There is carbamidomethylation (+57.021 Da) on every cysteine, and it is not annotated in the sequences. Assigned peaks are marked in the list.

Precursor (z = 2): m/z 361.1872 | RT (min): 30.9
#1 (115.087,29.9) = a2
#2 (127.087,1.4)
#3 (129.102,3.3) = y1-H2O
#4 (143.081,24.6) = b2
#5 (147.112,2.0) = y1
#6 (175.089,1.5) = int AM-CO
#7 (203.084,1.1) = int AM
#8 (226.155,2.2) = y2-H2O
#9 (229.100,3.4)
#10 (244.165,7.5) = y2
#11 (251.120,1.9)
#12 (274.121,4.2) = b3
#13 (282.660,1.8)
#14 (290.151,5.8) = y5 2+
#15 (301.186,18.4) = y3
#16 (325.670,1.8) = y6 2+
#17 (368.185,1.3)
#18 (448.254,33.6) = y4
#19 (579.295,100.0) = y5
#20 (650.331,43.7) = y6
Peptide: AAMFGPK
Chance of being right: 99%
Elemental formula: C33H52N8O8S
Calculated mass: 720.3629 Da
Error: -4.2 ppm
Bond coverage: 6 of 6
Order taken from the database: none

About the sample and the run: The sample originates from Homo sapiens. Fragment ions were generated by HCD.